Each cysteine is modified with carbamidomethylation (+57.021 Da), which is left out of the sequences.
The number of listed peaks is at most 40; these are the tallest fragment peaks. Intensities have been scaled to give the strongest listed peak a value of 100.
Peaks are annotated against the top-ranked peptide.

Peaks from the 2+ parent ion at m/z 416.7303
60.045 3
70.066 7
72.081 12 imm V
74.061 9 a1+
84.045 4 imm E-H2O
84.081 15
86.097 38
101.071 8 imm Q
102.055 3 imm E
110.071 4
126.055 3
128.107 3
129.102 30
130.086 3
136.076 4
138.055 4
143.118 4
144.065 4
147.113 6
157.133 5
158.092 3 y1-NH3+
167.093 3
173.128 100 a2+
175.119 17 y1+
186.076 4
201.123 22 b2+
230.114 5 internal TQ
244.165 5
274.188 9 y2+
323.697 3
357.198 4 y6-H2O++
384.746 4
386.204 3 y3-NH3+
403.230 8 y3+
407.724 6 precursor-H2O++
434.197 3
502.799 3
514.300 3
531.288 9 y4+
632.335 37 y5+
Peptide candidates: {"TVTQEVR": "99%"}
Monoisotopic mass: 831.4450 Da | Bond coverage: 5 of 6 | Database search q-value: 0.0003

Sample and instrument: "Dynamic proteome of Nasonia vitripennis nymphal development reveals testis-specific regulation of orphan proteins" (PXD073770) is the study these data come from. The sample was sourced from Nasonia vitripennis. The proteins underwent trypsin digestion. The instrument in this experiment was Q Exactive HF.